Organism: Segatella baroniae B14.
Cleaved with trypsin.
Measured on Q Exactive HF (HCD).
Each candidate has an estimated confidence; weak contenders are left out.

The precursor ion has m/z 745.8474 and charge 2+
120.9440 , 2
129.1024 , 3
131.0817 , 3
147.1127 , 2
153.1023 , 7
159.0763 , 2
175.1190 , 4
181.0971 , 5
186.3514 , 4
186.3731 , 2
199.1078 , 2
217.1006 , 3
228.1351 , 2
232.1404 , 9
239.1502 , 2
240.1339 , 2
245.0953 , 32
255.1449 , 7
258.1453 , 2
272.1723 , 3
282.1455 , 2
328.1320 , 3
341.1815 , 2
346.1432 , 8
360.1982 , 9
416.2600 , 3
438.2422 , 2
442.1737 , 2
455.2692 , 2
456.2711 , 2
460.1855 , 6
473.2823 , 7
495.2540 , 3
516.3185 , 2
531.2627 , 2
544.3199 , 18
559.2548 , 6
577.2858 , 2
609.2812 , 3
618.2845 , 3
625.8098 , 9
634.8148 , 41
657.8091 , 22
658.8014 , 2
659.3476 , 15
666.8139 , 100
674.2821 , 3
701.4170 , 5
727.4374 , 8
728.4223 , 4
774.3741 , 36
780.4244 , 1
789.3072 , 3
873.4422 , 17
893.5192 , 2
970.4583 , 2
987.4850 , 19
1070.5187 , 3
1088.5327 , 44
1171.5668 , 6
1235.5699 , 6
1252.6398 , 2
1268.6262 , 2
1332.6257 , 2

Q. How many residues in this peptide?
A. Number of residues: 14.

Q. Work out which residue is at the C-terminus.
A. Arginine, written R.

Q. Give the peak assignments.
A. y1 175.1190 | y2 232.1404 | y3 360.1982 | y4 473.2823 | y5 544.3199 | y6 659.3476 | y7 774.3741 | y8 873.4422 | y9 987.4850 | y10 1088.5327 | y11 1235.5699 | y11^2 618.2845 | y12 1332.6257 | y12^2 666.8139 | b2 159.0763 | y4-H2O 455.2692 | y9-NH3 970.4583 | y10-H2O 1070.5187 | y11-CH4SO 1171.5668 | y11-H2O^2 609.2812 | y12-CH4SO 1268.6262 | y12-CH4SO^2 634.8148 | y12-H2O^2 657.8091 | a2 131.0817 | a3 228.1351 | internal-PM[+15.9949]-CO 217.1006 | internal-PM[+15.9949] 245.0953 | internal-PM[+15.9949]T-H2O 328.1320 | internal-PM[+15.9949]T 346.1432 | internal-PM[+15.9949]TN 460.1855 | internal-PM[+15.9949]TNV 559.2548 | internal-PM[+15.9949]TNVD 674.2821

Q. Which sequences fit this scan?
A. SAPM[+15.9949]TNVDDALQGR
How sure: confident, 99%
Alternative assignments: none in contention

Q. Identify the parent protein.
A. TonB-dependent receptor, plug (PBR_0363, D8DY14), residues 138 to 151.